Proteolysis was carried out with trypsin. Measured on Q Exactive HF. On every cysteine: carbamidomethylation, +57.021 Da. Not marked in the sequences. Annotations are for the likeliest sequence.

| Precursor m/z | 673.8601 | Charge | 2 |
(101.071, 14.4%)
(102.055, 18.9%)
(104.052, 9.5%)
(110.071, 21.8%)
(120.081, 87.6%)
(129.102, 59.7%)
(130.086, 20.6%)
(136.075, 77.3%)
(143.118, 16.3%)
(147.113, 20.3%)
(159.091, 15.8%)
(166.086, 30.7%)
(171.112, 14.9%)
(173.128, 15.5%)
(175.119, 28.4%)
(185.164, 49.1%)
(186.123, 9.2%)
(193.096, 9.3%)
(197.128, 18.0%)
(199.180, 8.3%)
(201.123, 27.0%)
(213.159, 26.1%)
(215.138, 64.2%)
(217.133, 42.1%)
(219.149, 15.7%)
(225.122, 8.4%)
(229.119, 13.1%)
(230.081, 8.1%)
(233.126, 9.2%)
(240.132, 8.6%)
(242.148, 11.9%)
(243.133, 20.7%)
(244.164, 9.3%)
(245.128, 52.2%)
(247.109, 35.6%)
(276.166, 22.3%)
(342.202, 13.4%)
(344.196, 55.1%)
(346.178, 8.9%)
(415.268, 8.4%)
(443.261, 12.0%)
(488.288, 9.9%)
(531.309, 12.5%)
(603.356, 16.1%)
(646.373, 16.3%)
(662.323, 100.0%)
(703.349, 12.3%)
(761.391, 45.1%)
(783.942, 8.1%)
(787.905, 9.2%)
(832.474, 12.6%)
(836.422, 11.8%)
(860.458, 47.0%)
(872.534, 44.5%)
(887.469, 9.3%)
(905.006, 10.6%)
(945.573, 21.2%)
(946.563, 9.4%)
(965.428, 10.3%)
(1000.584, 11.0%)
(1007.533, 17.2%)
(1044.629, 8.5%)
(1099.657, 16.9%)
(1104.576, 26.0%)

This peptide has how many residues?
Length: 11 residues.

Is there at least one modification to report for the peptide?
Modifications to report: none.

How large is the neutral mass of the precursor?
First m/z − 1.00728, then × 2: 1345.706 Da.

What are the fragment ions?
102.06 a1 | 120.08 F immonium | 175.12 y1 | 215.14 a2 | 225.12 b2-H2O | 243.13 b2 | 344.20 int. PFV | 443.26 int. PFVV | 662.32 y5 | 761.39 y6 | 860.46 y7 | 1007.53 y8 | 1104.58 y9

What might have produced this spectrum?
EIPFVVPFNER
Conf.: confident, 99%
Could also be: none in contention

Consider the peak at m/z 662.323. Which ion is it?
m/z 662.323: y5, the last 5 residues (PFNER), charge 1+.

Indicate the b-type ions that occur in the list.
b2.

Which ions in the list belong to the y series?
y1, y5, y6, y7, y8 and y9.

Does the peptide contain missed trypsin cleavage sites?
No missed cleavages.